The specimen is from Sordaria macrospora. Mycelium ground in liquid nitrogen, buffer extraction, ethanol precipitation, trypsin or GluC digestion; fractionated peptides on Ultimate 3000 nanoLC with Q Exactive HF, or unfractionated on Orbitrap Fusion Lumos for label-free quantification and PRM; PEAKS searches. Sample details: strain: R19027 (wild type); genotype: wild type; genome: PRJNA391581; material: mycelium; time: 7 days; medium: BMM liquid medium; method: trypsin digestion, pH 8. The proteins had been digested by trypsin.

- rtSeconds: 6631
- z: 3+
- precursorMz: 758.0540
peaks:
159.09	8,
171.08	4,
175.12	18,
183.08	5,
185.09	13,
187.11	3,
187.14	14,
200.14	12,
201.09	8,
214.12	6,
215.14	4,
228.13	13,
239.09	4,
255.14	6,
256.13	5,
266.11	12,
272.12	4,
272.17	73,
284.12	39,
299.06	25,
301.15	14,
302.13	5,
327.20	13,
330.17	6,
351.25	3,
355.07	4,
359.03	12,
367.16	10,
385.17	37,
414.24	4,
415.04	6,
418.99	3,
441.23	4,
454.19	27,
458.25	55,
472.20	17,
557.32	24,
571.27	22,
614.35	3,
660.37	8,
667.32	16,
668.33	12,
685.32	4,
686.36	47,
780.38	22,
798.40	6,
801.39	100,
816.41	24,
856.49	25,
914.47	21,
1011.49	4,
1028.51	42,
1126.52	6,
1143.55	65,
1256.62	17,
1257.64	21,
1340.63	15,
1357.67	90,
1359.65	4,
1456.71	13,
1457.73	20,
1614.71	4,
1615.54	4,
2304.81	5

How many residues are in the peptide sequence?
The peptide is 20 residues long.

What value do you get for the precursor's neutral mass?
The calculation (m/z − 1.00728) × 3 returns 2271.140 Da.

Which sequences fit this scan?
{"(+42.01)-ASTTSVNLVTLDNLDEVWPR": "high"}

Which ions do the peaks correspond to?
imm. W	159.09
y1	175.12
b2-18	183.08
int SV	187.11
int TL-28	187.14
int NL-28	200.14
b2	201.09
int VN	214.12
int TL	215.14
int NL	228.13
y2-17	255.14
y2	272.17
b3-18	284.12
int SVN	301.15
b3	302.13
int VNL	327.20
int TLD	330.17
b4-18	385.17
int SVNL	414.24
y3-17	441.23
y3	458.25
b5-18	472.20
y4	557.32
b6-18	571.27
b7-18	685.32
y5	686.36
b8-18	798.40
y6	801.39
b8	816.41
y7	914.47
y8-17	1011.49
y8	1028.51
y9-17	1126.52
y9	1143.55
y10	1256.62
y11-17	1340.63
y11	1357.67

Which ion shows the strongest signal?
The signal at m/z 801.39 corresponds to y6, namely the last 6 residues (DEVWPR), charge 1+.

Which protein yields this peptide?
Ppx/GppA phosphatase domain-containing protein (SMACR_04922, A0A8S8ZJN6), residues 2 to 21.

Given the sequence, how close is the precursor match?
m/z calculated: 758.0534. Resulting error: +0.8 ppm.